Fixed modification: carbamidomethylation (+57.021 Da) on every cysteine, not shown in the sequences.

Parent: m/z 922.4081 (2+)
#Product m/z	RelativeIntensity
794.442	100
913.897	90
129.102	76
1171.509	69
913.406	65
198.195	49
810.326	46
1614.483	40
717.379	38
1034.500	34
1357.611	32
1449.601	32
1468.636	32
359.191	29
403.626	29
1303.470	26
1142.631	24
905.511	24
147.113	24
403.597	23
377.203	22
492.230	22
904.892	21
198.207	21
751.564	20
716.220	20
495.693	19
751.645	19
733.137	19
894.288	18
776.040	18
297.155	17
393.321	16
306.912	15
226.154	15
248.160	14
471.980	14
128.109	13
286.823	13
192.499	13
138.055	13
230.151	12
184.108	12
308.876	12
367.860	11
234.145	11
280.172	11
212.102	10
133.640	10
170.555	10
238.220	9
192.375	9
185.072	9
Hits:
  QTEQSVDETSPKDETK with a sodium ion in place of a proton (+21.982 Da) (unlocalised) | good, 90%
Organism: Schistosoma mansoni
Neutral mass: 1842.802 Da
Fragment ions:
913.897 → precursor-NH3^2
129.102 → y1-H2O
1171.509 → y10
913.406 → precursor-H2O^2
810.326 → b7
717.379 → y6
1034.500 → y9
1357.611 → y12
1449.601 → b13-H2O
1468.636 → y13-NH3
359.191 → y3-H2O
147.113 → y1
377.203 → y3
492.230 → y4
226.154 → int PK
248.160 → y2
230.151 → y2-H2O
212.102 → b2-H2O

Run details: The sample material stems from Schistosoma mansoni. Sample conditions: material: esophageal fragment of adult worm; time: adult, 45 days after mouse infection. The digesting enzyme was trypsin. Acquisition instrument: Q Exactive HF.